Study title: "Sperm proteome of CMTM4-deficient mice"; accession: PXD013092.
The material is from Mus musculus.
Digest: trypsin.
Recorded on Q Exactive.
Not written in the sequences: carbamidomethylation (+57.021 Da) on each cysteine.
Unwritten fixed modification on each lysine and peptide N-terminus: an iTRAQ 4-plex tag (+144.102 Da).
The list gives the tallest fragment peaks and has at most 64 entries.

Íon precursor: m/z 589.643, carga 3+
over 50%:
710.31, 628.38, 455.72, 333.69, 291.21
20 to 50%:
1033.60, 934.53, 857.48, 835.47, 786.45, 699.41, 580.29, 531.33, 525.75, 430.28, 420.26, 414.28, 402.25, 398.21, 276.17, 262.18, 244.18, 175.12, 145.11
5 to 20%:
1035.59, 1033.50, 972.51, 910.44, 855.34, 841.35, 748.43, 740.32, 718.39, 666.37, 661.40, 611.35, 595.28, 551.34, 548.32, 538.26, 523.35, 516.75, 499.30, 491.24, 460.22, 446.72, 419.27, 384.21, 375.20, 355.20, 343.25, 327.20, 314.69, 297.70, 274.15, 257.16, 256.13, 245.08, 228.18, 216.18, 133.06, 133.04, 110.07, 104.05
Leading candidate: VIGHDEDASAPTGVVR (secure, 99%)
Mods: only the fixed ones
Identified fragments: 110.07: Imm-H; 145.11: tag ion; 175.12: y1+; 216.18: a1+; 244.18: b1+; 245.08: int(DE); 256.13: int(SAP); 257.16: y2-NH3+; 276.17: b4++; 314.69: y6++; 333.69: b5++; 355.20: int(PTGV); 398.21: b6++; 414.28: b3+; 430.28: y4+; 446.72: b7-H2O++; 455.72: b7++; 491.24: b8++; 523.35: a4+; 525.75: b9-H2O++; 531.33: y5+; 551.34: b4+; 611.35: y6-NH3+; 628.38: y6+; 666.37: b5+; 699.41: y7+; 786.45: y8+; 857.48: y9+; 910.44: b7+; 972.51: y10+